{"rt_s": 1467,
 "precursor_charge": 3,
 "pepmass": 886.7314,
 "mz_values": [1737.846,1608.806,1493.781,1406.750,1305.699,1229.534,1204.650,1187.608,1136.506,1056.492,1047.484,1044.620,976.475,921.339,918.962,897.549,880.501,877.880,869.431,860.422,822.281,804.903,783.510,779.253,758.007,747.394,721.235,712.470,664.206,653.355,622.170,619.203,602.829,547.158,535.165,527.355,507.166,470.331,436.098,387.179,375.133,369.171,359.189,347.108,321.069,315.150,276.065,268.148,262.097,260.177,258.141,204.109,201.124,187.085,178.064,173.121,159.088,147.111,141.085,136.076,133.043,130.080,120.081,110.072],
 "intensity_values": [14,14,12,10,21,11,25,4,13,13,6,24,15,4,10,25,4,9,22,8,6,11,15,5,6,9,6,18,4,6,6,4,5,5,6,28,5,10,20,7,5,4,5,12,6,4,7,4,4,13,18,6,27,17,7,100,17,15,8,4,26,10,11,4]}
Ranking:
1) SLGEC(+57.02)C(+57.02)DVEDSTTC(+57.02)FNAK(+57.02)GPLLK: good, 90%
Modified residues: carbamidomethylation on C5, carbamidomethylation on C6, carbamidomethylation on C14 and carbamidomethylation on K18 | Chemical formula: C109H176N30O41S3 | Calculated mass: 2657.1771 Da | Mass error: -1.8 ppm | Protein match: Vitamin D-binding protein (GC, P02774) | Organism: Homo sapiens
Annotated peaks: 147.11 (y1) | 470.33 (y4) | 527.36 (y5) | 712.47 (y6) | 783.51 (y7) | 897.55 (y8) | 1044.62 (y9) | 1204.65 (y10) | 602.83 (y10++) | 1305.70 (y11) | 653.36 (y11++) | 1406.75 (y12) | 1493.78 (y13) | 747.39 (y13++) | 1608.81 (y14) | 804.90 (y14++) | 1737.85 (y15) | 869.43 (y15++) | 918.96 (y16++) | 976.48 (y17++) | 1056.49 (y18++) | 1136.51 (y19++) | 1229.53 (y21++) | 201.12 (b2) | 258.14 (b3) | 822.28 (b7) | 921.34 (b8) | 860.42 (y15-H2O++) | 1047.48 (y18-H2O++) | 276.07 (internal C(+57.02)D) | 321.07 (internal C(+57.02)C(+57.02)) | 375.13 (internal C(+57.02)DV) | 436.10 (internal C(+57.02)C(+57.02)D) | 535.17 (internal C(+57.02)C(+57.02)DV) | 120.08 (Imm-F) | 133.04 (Imm-C(cam))

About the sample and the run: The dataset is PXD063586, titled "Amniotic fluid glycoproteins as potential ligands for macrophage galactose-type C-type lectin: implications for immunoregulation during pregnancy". Organism(s): Homo sapiens. Experimental condition: material: amniotic fluid. Digestion was done with trypsin. The mass spectrometer used for acquisition was Orbitrap Exploris 480.